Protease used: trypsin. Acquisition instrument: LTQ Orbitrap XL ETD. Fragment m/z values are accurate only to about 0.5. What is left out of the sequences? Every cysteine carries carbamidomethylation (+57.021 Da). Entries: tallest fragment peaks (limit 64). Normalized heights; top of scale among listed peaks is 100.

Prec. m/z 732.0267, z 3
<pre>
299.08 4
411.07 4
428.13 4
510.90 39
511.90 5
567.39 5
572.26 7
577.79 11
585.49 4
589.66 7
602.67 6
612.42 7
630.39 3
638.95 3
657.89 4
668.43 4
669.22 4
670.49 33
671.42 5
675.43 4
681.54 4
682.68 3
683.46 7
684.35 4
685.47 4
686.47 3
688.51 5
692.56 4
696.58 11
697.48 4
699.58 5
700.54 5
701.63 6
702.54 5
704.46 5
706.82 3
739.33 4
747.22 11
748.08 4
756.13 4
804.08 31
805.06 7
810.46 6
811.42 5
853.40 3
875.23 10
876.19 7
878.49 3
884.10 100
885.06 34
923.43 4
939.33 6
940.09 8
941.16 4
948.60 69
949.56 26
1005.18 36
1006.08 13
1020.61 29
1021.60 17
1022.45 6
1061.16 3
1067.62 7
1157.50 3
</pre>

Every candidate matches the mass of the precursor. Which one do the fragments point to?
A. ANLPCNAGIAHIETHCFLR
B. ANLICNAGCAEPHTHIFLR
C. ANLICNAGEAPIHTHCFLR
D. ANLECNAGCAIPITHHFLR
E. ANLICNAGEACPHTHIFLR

Option: D; peptide: ANLECNAGCAIPITHHFLR. Matched b and y ions stand at 5 for A, 11 for B, 7 for C, 18 for D and 11 for E.

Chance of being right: 0.99
Assignments: 572.26 y4, 810.46 y6, 923.43 y7, 1020.61 y8, 510.90 y8++, 567.39 y9++, 747.22 y13++, 804.08 y14++, 884.10 y15++, 948.60 y16++, 1005.18 y17++, 670.49 y17+++, 299.08 b3, 428.13 b4, 875.23 y15-H2O++, 1021.60 y8 isotope